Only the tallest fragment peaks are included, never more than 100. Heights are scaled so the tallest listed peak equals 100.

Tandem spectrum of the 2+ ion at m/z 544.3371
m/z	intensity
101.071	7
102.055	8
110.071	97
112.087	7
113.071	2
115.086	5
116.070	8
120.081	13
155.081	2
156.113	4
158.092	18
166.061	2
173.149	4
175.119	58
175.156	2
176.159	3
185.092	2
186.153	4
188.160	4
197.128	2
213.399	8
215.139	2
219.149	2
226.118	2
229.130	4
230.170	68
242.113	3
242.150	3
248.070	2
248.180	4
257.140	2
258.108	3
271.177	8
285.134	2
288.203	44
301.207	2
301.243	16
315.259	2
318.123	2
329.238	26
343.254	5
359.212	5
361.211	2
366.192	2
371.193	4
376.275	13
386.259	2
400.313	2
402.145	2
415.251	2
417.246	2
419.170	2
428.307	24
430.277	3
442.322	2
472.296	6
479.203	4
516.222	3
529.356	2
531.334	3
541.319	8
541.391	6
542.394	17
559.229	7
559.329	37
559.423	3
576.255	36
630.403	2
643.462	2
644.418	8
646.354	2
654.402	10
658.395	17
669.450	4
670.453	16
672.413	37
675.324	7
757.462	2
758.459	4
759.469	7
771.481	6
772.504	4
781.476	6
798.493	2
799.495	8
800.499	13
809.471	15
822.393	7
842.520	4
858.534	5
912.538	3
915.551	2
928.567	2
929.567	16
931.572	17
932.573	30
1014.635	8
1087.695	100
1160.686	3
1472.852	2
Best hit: (tmt)-VLSELAAR - fairly confident
PTMs: a TMT 6/10/11-plex tag on the N-terminus; Theoretical neutral mass: 1086.6600 Da; Error: -0.3 ppm; Cleavages seen: 7 of 7; Source protein: Uncharacterized protein CXorf38 (CXorf38, Q8TB03); Neutral mass: 1086.660 Da
Ion assignments: 102.055 [immonium E], 112.087 [immonium R-NH3], 158.092 [y1-NH3], 175.119 [y1], 229.130 [y2-NH3], 230.170 [whole tag], 301.243 [a1], 329.238 [b1], 430.277 [y4], 442.322 [b2], 529.356 [b3], 630.403 [a4], 646.354 [y6], 658.395 [b4], 771.481 [b5], 842.520 [b6]

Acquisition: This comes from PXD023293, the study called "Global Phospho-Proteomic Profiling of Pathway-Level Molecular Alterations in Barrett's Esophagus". Derived from Homo sapiens. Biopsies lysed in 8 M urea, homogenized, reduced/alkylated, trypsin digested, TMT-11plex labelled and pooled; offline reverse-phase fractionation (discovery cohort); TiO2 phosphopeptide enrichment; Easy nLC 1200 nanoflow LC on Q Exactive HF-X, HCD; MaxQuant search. Sample details: material: esophageal biopsy; multiplexed: Barrett's esophagus, paired adjacent normal and non-Barrett's control biopsies. The protein sample was treated with trypsin for digestion. The mass spectrometer was Q Exactive HF-X. Peaks come from MaxQuant's processed lists, in which most multiply charged fragments are given as 1+.